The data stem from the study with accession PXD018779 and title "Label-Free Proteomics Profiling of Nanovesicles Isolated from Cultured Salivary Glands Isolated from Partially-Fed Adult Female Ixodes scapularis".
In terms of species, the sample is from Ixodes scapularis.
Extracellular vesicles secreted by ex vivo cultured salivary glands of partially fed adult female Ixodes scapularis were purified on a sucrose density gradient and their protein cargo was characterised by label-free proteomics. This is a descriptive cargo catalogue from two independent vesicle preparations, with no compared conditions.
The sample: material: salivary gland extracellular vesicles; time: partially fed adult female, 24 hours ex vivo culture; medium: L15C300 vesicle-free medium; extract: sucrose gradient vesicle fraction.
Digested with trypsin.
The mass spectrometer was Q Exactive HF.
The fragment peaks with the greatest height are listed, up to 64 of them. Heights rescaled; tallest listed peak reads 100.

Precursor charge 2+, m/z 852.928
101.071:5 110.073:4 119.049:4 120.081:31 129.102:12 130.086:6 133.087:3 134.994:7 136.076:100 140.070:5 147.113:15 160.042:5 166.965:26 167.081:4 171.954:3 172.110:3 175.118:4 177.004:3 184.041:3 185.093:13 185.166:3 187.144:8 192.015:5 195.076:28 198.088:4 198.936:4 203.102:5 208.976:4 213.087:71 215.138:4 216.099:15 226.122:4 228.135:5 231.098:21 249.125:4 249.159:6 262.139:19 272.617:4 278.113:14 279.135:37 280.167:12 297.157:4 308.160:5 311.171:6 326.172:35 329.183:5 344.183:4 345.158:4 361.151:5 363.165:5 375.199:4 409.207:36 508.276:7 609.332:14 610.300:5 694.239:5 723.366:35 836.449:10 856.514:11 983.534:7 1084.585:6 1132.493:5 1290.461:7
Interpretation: ETLYNTFINTVFDK
How sure: high
Mods: none; Share of listed intensity explained: 67%; Bonds covered: 11 of 13; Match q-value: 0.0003; Precursor neutral mass: 1703.841 Da; Stretches of unproven order: E1-T2, Y4-N5
Interpreted peaks: 120.08 (imm F), 129.10 (y1-H2O), 130.09 (y1-NH3), 136.08 (imm Y), 147.11 (y1), 187.14 (internal TL-CO), 198.09 (internal NT-H2O), 203.10 (a2), 213.09 (b2-H2O), 215.14 (internal TL), 216.10 (internal NT), 228.14 (internal IN), 231.10 (b2), 249.13 (internal TF), 262.14 (y2), 278.11 (internal YN), 311.17 (internal INT-H2O), 326.17 (b3-H2O), 329.18 (internal INT), 344.18 (b3), 345.16 (internal NTF-H2O), 363.17 (internal NTF), 409.21 (y3), 508.28 (y4), 609.33 (y5), 723.37 (y6), 836.45 (y7), 983.53 (y8), 1084.59 (y9)